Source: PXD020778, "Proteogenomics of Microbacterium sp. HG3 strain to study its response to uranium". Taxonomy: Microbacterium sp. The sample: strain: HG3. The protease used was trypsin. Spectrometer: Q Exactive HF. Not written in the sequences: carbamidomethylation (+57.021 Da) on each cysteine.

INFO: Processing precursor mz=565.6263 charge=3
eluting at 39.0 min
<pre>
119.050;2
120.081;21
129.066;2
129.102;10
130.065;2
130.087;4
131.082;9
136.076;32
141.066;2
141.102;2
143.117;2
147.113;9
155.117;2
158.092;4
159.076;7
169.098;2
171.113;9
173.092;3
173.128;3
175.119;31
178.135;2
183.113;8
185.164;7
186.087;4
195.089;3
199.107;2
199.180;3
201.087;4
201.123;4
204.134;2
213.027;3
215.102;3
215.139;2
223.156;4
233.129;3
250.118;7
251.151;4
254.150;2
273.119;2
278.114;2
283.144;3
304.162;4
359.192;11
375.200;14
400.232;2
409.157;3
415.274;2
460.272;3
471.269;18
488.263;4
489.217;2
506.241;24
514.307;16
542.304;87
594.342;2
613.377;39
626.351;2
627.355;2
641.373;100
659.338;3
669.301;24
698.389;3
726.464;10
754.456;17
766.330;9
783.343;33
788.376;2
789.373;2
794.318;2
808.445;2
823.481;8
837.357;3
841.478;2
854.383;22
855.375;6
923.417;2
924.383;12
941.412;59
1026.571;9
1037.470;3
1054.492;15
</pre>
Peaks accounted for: 175.119 = y1, 304.162 = y2, 375.200 = y3, 506.241 = y4, 669.301 = y5, 783.343 = y6, 854.383 = y7, 941.412 = y8, 1054.492 = y9, 400.232 = b4, 471.269 = b5, 542.304 = b6, 641.373 = b7, 754.456 = b8, 841.478 = b9, 1026.571 = b11, 158.092 = y1-NH3, 489.217 = y4-NH3, 837.357 = y7-NH3, 924.383 = y8-NH3, 1037.470 = y9-NH3, 823.481 = b9-H2O, 514.307 = a6, 613.377 = a7, 726.464 = a8, 131.082 = internal SA-CO, 141.066 = internal SA-H2O, 143.117 = internal AV-CO, 159.076 = internal SA, 171.113 = internal AV, 173.092 = internal AT, 173.128 = internal LS-CO, 183.113 = internal LS-H2O, 186.087 = internal AN, 201.087 = internal AE, 201.123 = internal LS, 250.118 = internal NY-CO, 273.119 = internal SAN, 278.114 = internal NY, 409.157 = internal NYM, 136.076 = imm Y
Candidates:
1. RATAAAVLSANYMAER (0.99)
Bond coverage: 12 of 15
From protein: Glycine dehydrogenase (decarboxylating) (gcvP, A0A4Y4BAK5)
Position in protein: 787-802
Measured neutral mass: 1693.857 Da